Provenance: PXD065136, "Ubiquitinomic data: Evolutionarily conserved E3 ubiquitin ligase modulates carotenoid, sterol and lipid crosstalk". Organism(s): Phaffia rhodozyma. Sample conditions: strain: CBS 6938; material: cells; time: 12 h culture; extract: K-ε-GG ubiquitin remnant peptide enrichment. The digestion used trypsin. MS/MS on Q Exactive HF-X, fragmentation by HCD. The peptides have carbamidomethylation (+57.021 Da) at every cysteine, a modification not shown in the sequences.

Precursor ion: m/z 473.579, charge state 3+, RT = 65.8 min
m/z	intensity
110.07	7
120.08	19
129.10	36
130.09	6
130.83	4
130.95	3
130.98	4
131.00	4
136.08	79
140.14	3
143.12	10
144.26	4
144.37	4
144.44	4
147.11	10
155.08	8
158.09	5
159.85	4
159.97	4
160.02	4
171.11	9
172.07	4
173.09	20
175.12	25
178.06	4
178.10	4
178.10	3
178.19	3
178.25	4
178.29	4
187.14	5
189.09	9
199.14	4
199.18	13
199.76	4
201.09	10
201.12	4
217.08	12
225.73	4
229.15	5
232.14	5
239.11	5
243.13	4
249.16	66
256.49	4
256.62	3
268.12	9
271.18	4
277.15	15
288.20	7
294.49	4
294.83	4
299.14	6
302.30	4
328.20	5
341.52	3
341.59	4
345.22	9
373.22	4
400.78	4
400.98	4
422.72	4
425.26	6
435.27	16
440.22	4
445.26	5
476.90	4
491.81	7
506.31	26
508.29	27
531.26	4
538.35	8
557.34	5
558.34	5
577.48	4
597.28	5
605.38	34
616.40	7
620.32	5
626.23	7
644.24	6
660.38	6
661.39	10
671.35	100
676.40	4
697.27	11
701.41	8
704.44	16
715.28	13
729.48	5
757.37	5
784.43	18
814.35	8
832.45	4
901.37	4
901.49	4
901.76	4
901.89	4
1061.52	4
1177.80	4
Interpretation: THSGCTAVVAFLR (confidence 0.99)
Mods: only the fixed ones
Formula: C61H99N19O18S
Share of listed intensity explained: 22%
Bonds covered: 8 of 12
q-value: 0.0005
Protein: Protein phosphatase (A0A0F7STJ1)
Location: 218-230
Taxon: Phaffia rhodozyma
Observed mass: 1417.715 Da
Interpreted peaks: 110.07 -> imm(H) | 120.08 -> imm(F) | 158.09 -> y1-NH3 | 175.12 -> y1 | 239.11 -> b2 | 271.18 -> y2-NH3 | 288.20 -> y2 | 435.27 -> y3 | 506.31 -> y4 | 605.38 -> y5 | 626.23 -> b6-H2O | 644.24 -> b6 | 697.27 -> b7-H2O | 704.44 -> y6 | 715.28 -> b7 | 814.35 -> b8
Probably mixed in: YLYYLGR, 2+, precursor 474.25. Ions: 232.14 -> y2 | 277.15 -> b2 | 345.22 -> y3 | 440.22 -> b3 | 508.29 -> y4 | 671.35 -> y5 | 784.43 -> y6